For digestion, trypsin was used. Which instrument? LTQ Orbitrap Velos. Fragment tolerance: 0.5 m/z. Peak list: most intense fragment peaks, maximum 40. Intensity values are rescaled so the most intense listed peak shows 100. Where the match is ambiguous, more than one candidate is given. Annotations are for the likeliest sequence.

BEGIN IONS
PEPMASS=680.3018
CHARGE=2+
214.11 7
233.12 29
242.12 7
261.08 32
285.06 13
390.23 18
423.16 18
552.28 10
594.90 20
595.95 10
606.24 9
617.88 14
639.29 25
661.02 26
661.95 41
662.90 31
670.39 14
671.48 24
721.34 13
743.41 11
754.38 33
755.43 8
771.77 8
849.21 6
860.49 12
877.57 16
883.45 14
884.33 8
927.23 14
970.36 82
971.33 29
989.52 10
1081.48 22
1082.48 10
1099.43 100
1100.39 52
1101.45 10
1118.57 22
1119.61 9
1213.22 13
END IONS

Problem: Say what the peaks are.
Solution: 423.16 (y3+ +FEK), 552.28 (y4+ +E), 639.29 (y5+ +S), 754.38 (y6+ +D), 883.45 (y7+ +E), 970.36 (y8+ +S), 1099.43 (y9+ +E), 261.08 (b2+ +FL), 390.23 (b3+ +E), 606.24 (b5+ +SE), 721.34 (b6+ +D), 1081.48 (y9-H2O+), 233.12 (a2+), 671.48 (precursor-H2O++), 755.43 (y6+ M+1), 884.33 (y7+ M+1), 971.33 (y8+ M+1), 1082.48 (y9-H2O+ M+1), 1100.39 (y9+ M+1)

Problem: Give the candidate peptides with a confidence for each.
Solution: FLESEDSEFEK (prob. 99%)

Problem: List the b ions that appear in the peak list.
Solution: b2, b3, b5 and b6.

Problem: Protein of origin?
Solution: O-fucosyltransferase family protein (POPTR_008G008300, A9P9S5, Populus trichocarpa), residues 340 to 350; it is shared, with other genes numbering 3.

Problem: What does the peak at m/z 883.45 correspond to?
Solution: The peak at m/z 883.45 is assigned to y7+, which represents the last 7 residues (EDSEFEK), charge 1+.